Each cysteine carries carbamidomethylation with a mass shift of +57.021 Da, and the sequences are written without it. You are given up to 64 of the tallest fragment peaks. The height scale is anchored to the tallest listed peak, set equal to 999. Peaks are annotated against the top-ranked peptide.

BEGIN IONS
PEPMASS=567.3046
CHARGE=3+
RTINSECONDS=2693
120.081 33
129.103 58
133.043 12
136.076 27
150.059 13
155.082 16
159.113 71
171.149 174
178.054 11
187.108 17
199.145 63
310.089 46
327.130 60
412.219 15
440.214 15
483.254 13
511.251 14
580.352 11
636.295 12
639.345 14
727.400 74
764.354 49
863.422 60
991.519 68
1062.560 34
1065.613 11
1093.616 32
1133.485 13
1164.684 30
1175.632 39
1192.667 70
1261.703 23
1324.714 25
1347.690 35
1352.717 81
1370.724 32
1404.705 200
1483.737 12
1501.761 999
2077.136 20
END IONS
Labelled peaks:
150.059	y1+
310.089	y2+
636.295	y5+
764.354	y6+
863.422	y7+
991.519	y8+
1062.560	y9+
1175.632	y10+
1347.690	y12+
1404.705	y13+
1501.761	y14+
199.145	b2+
171.149	a2+
155.082	internal-PG
327.130	internal-PGGD
440.214	internal-PGGDL
511.251	internal-PGGDLA
133.043	immonium C(cam)
Proposed sequence: VVPGGDLAKVQRAVCM
Assignment confidence: 99%
Molecular formula: C72H126N22O21S2
Calculated monoisotopic mass: 1698.8909 Da
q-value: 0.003
Measured neutral mass: 1698.892 Da
Order not fixed by the main ion series: G5-D6, R12-V14

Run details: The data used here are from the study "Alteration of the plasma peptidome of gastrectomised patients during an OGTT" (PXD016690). The sample was sourced from Homo sapiens. Sample details: material: blood plasma; extract: acetonitrile precipitation and HLB solid-phase extraction (peptides). The peptides under study were measured in the absence of a protease digestion step. MS used: Q Exactive.